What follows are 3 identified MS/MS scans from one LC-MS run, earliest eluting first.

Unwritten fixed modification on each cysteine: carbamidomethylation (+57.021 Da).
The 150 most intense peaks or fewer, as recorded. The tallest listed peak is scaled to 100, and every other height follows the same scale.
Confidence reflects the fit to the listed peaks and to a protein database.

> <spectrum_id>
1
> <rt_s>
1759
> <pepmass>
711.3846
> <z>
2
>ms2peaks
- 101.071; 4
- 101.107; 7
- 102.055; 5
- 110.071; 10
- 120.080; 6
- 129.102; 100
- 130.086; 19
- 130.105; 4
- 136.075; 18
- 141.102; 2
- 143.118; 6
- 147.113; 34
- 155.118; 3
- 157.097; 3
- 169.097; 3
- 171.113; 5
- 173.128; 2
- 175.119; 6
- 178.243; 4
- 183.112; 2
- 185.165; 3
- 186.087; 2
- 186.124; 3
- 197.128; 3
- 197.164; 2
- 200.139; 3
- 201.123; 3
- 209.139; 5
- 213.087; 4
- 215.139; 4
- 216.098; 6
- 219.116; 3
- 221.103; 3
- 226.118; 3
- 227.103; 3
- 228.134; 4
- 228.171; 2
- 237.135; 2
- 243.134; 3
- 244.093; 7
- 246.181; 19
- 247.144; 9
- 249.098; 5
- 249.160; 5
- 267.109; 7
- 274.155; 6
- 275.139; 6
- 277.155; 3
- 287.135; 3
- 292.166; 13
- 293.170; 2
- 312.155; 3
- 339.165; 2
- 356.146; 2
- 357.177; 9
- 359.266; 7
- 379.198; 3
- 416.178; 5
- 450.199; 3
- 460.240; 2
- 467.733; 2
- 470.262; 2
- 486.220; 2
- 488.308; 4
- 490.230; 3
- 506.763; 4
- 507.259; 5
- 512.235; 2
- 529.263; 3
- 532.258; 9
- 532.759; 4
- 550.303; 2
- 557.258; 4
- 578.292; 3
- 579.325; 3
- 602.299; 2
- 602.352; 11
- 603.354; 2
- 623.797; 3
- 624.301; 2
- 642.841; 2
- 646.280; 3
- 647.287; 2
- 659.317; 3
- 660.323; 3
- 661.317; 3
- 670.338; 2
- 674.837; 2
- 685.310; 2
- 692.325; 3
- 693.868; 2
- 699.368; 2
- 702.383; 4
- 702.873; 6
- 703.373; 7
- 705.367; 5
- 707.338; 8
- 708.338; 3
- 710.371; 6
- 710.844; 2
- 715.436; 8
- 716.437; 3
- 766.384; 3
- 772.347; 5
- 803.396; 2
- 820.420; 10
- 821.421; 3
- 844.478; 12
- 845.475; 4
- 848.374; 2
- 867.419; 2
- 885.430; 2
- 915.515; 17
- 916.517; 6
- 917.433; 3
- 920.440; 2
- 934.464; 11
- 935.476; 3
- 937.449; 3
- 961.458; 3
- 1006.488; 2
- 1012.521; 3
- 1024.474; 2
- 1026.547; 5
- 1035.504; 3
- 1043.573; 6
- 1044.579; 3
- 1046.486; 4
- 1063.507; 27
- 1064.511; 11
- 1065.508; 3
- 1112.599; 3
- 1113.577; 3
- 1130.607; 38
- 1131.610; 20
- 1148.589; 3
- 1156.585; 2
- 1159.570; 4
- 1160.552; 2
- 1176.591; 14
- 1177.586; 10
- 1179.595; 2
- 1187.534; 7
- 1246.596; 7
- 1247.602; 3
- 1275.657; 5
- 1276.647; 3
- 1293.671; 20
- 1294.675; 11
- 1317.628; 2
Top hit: KYSQAEINELVK - 0.99
Calculated monoisotopic mass: 1420.7562 Da
Share of listed intensity explained: 72%
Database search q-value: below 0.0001
Peak assignments: 147.113 y1+, 246.181 y2+, 359.266 y3+, 488.308 y4+, 602.352 y5+, 715.436 y6+, 844.478 y7+, 915.515 y8+, 1043.573 y9+, 1130.607 y10+, 1293.671 y11+, 292.166 b2+, 379.198 b3+, 507.259 b4+, 578.292 b5+, 707.338 b6+, 820.420 b7+, 934.464 b8+, 467.733 b8++, 1063.507 b9+, 532.258 b9++, 1176.591 b10+, 1275.657 b11+, 129.102 y1-H2O+, 130.086 y1-NH3+, 228.171 y2-H2O+, 1026.547 y9-NH3+, 1112.599 y10-H2O+, 1113.577 y10-NH3+, 274.155 b2-H2O+, 275.139 b2-NH3+, 490.230 b4-NH3+, 803.396 b7-NH3+, 917.433 b8-NH3+, 1046.486 b9-NH3+, 1159.570 b10-NH3+, 101.107 a1+, 550.303 a5+, 1148.589 a10+, 702.383 precursor-H2O++, 702.873 precursor-NH3++, 200.139 internal IN-CO, 215.139 internal EI-CO, 216.098 internal SQ, 228.134 internal IN, 243.134 internal EI, 244.093 internal NE, 287.135 internal SQA, 339.165 internal EIN-H2O, 357.177 internal EIN, 416.178 internal SQAE, 450.199 internal YSQA, 470.262 internal INEL, 486.220 internal EINE, 101.071 immonium Q, 102.055 immonium E, 136.075 immonium Y, 130.105 y1-H2O+ iso1, 293.170 b2+ iso1, 532.759 b9++ iso1, 603.354 y5+ iso1, 703.373 precursor-NH3++ iso1, 708.338 b6+ iso1, 716.437 y6+ iso1, 821.421 b7+ iso1, 845.475 y7+ iso1, 916.517 y8+ iso1, 1044.579 y9+ iso1, 1064.511 b9+ iso1, 1065.508 b9+ iso2, 1131.610 y10+ iso1, 1177.586 b10+ iso1, 1294.675 y11+ iso1

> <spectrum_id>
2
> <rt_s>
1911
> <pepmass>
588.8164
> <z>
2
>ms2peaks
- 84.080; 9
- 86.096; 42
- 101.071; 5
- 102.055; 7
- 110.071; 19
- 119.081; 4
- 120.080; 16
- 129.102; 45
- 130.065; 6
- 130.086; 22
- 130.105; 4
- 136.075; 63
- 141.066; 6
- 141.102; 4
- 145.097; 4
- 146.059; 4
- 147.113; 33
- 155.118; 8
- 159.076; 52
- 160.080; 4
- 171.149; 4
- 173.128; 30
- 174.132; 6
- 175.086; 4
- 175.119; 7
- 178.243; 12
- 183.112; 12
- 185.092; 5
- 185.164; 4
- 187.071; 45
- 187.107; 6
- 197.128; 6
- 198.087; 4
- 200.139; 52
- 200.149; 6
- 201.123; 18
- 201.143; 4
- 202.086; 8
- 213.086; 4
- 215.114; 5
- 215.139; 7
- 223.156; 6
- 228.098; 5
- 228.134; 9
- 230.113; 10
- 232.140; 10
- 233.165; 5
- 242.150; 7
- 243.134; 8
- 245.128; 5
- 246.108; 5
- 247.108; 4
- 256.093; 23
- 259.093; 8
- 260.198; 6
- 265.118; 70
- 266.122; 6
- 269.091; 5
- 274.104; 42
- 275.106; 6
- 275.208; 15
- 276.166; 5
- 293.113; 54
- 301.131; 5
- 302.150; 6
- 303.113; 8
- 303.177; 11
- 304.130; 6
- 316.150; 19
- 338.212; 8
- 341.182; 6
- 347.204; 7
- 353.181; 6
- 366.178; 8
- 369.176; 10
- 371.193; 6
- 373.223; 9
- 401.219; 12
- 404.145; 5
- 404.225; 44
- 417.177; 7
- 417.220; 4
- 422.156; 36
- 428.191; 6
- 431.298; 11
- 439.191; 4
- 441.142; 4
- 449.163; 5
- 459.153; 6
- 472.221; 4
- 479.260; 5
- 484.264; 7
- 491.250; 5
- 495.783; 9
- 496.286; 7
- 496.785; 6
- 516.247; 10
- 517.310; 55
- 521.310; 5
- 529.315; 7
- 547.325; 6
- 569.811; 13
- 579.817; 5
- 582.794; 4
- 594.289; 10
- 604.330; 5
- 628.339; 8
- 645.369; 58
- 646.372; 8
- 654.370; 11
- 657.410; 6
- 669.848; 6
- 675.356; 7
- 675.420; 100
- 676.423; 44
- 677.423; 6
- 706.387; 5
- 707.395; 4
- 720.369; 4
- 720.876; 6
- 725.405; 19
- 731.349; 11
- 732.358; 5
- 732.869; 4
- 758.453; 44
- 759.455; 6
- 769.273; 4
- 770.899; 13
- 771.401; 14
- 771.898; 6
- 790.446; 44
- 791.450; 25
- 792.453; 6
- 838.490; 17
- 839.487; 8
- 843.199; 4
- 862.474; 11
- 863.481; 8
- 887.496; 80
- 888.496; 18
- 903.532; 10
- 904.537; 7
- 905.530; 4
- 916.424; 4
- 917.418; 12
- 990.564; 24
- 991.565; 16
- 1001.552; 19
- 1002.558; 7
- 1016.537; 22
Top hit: DASIDPFGVKK - 0.99
Calculated monoisotopic mass: 1175.6186 Da
Share of listed intensity explained: 36%
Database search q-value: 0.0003
Species: Prevotella intermedia
Peak assignments: 147.113 y1+, 275.208 y2+, 431.298 y4+, 675.420 y6+, 338.212 y6++, 790.446 y7+, 903.532 y8+, 990.564 y9+, 495.783 y9++, 187.071 b2+, 274.104 b3+, 129.102 y1-H2O+, 130.086 y1-NH3+, 256.093 b3-H2O+, 369.176 b4-H2O+, 159.076 a2+, 246.108 a3+, 579.817 precursor-H2O++, 302.150 internal PFG, 316.150 internal SID, 401.219 internal PFGV, 417.177 internal DPFG, 529.315 internal PFGVK, 84.080 immonium K-NH3, 86.096 immonium L/I, 120.080 immonium F, 130.105 y1-H2O+ iso1, 160.080 a2+ iso1, 275.106 b3+ iso1, 496.286 y9++ iso1, 496.785 y9++ iso2, 676.423 y6+ iso1, 677.423 y6+ iso2, 791.450 y7+ iso1, 792.453 y7+ iso2, 904.537 y8+ iso1, 991.565 y9+ iso1

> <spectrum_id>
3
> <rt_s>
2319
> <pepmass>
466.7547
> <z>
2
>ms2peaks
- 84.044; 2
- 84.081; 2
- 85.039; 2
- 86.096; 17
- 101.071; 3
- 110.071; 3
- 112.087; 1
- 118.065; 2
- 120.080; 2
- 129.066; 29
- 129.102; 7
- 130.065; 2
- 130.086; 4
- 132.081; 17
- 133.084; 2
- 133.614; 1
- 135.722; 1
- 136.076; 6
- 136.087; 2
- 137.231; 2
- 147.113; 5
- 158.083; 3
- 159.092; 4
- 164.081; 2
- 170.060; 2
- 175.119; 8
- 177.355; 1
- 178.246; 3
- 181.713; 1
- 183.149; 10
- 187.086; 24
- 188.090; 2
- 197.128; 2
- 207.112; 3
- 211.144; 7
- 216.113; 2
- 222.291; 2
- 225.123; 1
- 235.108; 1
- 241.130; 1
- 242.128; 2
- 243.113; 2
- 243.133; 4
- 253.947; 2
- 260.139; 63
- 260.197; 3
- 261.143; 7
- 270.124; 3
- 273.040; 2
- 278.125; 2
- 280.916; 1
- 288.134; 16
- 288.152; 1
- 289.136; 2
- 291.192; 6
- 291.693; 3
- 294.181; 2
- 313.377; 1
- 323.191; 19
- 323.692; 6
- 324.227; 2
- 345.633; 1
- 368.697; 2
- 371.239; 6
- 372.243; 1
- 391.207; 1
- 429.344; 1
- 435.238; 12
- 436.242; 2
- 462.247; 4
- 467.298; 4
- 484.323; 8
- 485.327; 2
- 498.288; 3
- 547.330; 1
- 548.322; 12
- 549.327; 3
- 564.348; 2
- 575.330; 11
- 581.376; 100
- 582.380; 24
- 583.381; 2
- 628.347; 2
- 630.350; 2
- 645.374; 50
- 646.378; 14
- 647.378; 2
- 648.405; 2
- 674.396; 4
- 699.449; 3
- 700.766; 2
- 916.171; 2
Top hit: TWPLLM(ox)R - 0.95
Calculated monoisotopic mass: 931.4950 Da
Share of listed intensity explained: 64%
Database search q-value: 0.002
Peak assignments: 175.119 y1+, 435.238 y3+, 548.322 y4+, 645.374 y5+, 323.191 y5++, 288.134 b2+, 371.239 y3-CH4SO+, 484.323 y4-CH4SO+, 581.376 y5-CH4SO+, 628.347 y5-NH3+, 291.192 y5-CH4SO++, 270.124 b2-H2O+, 260.139 a2+, 324.227 internal PLL, 86.096 immonium L/I, 112.087 immonium R-NH3, 159.092 immonium W, 261.143 a2+ iso1, 289.136 b2+ iso1, 291.693 y5-CH4SO++ iso1, 323.692 y5++ iso1, 372.243 y3-CH4SO+ iso1, 436.242 y3+ iso1, 485.327 y4-CH4SO+ iso1, 549.327 y4+ iso1, 582.380 y5-CH4SO+ iso1, 583.381 y5-CH4SO+ iso2, 646.378 y5+ iso1, 647.378 y5+ iso2

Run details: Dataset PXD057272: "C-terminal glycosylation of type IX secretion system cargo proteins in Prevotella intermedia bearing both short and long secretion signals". The sample originates from Prevotella intermedia ATCC 25611 = DSM 20706. Experimental condition: strain: ATCC 25611; medium: brain-heart infusion and tryptic soy broth with hemin, vitamin K and cysteine; time: 24 h growth. Enzyme used for proteolysis: trypsin. Which instrument? Orbitrap Fusion Lumos.